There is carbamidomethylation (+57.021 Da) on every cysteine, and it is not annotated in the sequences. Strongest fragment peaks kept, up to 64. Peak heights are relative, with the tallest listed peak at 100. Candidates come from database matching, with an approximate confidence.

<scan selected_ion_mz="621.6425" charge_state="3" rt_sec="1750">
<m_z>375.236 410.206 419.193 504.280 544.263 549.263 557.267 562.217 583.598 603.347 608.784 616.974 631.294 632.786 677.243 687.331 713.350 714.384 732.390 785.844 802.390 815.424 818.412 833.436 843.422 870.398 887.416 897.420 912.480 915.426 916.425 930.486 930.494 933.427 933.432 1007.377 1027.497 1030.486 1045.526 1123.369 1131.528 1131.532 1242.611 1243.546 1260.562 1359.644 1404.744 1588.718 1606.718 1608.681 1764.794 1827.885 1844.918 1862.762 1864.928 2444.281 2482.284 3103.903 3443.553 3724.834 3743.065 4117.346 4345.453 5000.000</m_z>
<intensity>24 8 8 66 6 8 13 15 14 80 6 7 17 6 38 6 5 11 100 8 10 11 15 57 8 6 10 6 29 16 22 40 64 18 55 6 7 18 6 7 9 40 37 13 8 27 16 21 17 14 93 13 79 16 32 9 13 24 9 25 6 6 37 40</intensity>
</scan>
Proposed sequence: KKPEGYDDPTEVESIR
Estimated confidence: 99%
PTMs: none | Calculated monoisotopic mass: 1861.9058 Da | Precursor neutral mass: 1861.906 Da
Fragment matches:
y3+ 375.236
y4+ 504.280
y5+ 603.347
y6+ 732.390
y7+ 833.436
y8+ 930.486
y9+ 1045.526
y14+ 1606.718
b7+ 818.412
b8+ 933.432
b9+ 1030.486
b10+ 1131.532
b12+ 1359.644
y6-H2O+ 714.384
y7-H2O+ 815.424
y8-H2O+ 912.480
y14-H2O+ 1588.718
b8-H2O+ 915.426
b10-H2O++ 557.267
b11-NH3+ 1243.546
internal-PEGYD 562.217
internal-PEGYDD 677.243

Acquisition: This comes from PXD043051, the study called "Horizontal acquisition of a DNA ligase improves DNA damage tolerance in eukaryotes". The specimen is from Adineta vaga. Conditions of this sample: material: whole animal soluble protein extract. Digestion of the proteins employed trypsin. The experiment used timsTOF Pro as its mass spectrometer.